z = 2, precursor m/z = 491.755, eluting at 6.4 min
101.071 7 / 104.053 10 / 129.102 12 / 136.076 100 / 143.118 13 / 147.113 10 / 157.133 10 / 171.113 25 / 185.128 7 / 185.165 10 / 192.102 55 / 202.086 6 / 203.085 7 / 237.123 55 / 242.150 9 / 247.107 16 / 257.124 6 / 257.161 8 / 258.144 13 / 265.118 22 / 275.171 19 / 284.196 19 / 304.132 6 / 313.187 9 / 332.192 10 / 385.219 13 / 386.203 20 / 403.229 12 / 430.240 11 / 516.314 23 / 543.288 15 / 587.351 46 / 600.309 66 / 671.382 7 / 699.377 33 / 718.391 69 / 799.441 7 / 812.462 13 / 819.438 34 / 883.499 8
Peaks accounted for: 101.071 [imm(Q)]; 104.053 [imm(M)]; 129.102 [y1-H2O]; 136.076 [imm(Y)]; 147.113 [y1]; 157.133 [internal-AL-CO]; 185.128 [internal-AL]; 203.085 [internal-MA]; 237.123 [a2]; 242.150 [internal-LQ]; 247.107 [b2-H2O]; 257.124 [internal-QQ]; 257.161 [y2-H2O]; 258.144 [y2-NH3]; 265.118 [b2]; 275.171 [y2]; 304.132 [internal-TMA]; 313.187 [internal-ALQ]; 385.219 [y3-H2O]; 386.203 [y3-NH3]; 403.229 [y3]; 516.314 [y4]; 587.351 [y5]; 718.391 [y6]; 819.438 [y7]
Rank 1: YTMALQQK
Estimated probability: 0.99
Other contenders: -
Theoretical neutral mass: 981.4954 Da
Share of listed intensity explained: 65%
Backbone bonds with an ion: 7 of 7
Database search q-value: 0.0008

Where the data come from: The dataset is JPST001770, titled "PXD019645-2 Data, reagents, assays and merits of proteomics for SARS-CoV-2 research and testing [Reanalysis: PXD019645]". Digestion enzyme: trypsin. Mass spectrometer: Orbitrap Fusion Lumos.